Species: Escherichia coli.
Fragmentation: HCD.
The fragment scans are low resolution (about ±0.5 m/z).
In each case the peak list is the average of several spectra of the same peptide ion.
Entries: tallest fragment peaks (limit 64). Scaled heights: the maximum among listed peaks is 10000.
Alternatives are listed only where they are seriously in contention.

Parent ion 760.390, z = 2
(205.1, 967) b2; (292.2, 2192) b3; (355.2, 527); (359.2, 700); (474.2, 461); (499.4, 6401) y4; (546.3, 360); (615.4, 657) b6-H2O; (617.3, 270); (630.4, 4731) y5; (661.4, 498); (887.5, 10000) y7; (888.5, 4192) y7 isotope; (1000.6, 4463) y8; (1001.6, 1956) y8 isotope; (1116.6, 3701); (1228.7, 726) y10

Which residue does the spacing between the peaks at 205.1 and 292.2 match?
The observed gap, 87.1, agrees with the residue mass of serine (S), 87.0.

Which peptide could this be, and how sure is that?
GFSIDLWAMPVQR - very high

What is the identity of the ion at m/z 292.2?
The signal at m/z 292.2 is annotated b3: the first 3 residues (GFS), charge 1+.

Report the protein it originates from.
Dipeptide-binding protein (dppA, P23847), residues 371 to 383.